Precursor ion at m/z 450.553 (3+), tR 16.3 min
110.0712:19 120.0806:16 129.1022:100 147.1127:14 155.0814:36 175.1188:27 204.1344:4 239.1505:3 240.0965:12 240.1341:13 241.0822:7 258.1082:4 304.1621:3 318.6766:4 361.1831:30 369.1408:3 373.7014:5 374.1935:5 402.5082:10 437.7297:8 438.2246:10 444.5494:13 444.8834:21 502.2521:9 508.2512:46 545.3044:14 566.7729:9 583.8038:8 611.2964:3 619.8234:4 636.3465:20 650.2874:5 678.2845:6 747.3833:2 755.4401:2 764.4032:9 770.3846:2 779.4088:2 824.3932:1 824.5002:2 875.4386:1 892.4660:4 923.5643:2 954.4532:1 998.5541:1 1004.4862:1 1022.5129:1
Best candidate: QAEEQQKFGER
Match confidence: moderate, 75%
Alternative assignments: QEAEQQKFGER (very low, 25%)
Measured neutral mass: 1348.637 Da
Fragment assignments, assuming the first: y1 (175.1188) | y2 (304.1621) | y3 (361.1831) | y4 (508.2512) | y5 (636.3465) | y5(2+) (318.6766) | y6 (764.4032) | y7 (892.4660) | y10(2+) (611.2964) | y6-NH3 (747.3833) | y6-H2O(2+) (373.7014) | y6-NH3(2+) (374.1935) | y7-NH3 (875.4386) | y7-H2O(2+) (437.7297) | y7-NH3(2+) (438.2246) | y8-NH3 (1004.4862) | y8-H2O(2+) (502.2521) | y9-H2O(2+) (566.7729) | b7-H2O (824.3932) | parent-H2O(3+) (444.5494) | internal EQ-H2O (240.0965) | internal EQ (258.1082) | imm. F (120.0806)

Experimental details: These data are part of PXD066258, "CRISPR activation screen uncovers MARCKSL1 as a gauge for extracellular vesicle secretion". Sample organism: Homo sapiens. Protein cleavage by trypsin. Fragmentation = HCD.